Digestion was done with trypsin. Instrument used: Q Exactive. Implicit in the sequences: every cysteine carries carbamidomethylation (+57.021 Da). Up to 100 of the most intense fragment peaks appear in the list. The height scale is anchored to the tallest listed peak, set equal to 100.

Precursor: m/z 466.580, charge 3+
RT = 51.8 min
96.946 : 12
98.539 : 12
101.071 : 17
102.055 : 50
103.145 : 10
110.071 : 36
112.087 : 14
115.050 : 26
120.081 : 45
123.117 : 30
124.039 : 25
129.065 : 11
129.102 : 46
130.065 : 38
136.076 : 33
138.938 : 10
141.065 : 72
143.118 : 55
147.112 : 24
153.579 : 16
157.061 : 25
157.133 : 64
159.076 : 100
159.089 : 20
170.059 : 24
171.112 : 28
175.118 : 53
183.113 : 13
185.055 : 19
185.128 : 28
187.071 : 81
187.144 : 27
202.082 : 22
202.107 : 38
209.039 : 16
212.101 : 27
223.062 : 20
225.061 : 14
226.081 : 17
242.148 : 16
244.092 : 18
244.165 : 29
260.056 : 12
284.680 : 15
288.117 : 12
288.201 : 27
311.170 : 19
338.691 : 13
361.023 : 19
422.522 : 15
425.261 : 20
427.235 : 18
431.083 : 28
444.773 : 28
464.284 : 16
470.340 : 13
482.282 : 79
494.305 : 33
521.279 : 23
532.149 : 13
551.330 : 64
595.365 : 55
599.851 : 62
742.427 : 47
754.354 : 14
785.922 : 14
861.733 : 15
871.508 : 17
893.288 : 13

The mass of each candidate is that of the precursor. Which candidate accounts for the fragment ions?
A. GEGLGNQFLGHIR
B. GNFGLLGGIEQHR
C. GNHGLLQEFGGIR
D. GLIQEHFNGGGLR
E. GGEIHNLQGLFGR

A (GEGLGNQFLGHIR). Matches among the b and y ions: 9 for A, 1 for B, 2 for C, 3 for D and 4 for E.

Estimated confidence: confident, 99%
Peak identities: {"159.08": "a2", "187.07": "b2", "482.28": "y4", "595.37": "y5", "175.12": "y1", "102.06": "imm E", "742.43": "y6", "120.08": "imm F", "110.07": "imm H", "288.20": "y2", "521.28": "y9++", "425.26": "y3", "427.24": "y7-NH3++", "244.09": "b3", "101.07": "imm Q", "226.08": "b3-H2O", "112.09": "imm R-NH3"}